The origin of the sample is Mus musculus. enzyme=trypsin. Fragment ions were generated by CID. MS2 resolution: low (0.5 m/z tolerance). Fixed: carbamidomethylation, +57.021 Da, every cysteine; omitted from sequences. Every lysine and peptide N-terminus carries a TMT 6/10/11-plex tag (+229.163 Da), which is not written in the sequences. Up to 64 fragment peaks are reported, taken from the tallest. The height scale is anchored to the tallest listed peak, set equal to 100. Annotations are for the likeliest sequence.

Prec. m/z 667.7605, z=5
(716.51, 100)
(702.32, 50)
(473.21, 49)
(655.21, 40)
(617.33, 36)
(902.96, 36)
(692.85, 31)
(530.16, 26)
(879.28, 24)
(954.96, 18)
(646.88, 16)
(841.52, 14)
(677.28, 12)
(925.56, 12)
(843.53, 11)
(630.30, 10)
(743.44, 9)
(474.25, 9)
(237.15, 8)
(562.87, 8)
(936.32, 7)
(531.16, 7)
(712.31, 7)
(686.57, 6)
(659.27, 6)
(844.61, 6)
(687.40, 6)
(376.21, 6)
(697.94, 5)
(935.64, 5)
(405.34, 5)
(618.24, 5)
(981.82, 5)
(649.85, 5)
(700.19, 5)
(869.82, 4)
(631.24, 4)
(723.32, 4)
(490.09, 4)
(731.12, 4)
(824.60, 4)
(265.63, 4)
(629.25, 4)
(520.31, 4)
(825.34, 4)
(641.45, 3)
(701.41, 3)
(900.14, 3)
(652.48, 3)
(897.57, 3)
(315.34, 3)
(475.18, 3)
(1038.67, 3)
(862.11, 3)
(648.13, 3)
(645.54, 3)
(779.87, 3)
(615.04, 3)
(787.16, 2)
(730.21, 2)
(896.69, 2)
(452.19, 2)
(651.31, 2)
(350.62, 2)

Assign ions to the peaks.
237.15: y2 2+; 376.21: y1; 473.21: y2; 474.25: y2 13C; 530.16: y3; 531.16: y3 13C; 630.30: y10 2+; 743.44: y12 2+; 925.56: b14 2+; 1038.67: b16 2+

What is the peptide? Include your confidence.
1. TPPQRPPPQGCLQYILDCNGIAVGPK | confident

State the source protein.
Isoform IIb of Synapsin-2 (Syn2, Q64332-2), residues 449 to 474.

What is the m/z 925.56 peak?
m/z 925.56: b14 2+, the first 14 residues (TPPQRPPPQGCLQY), charge 2+.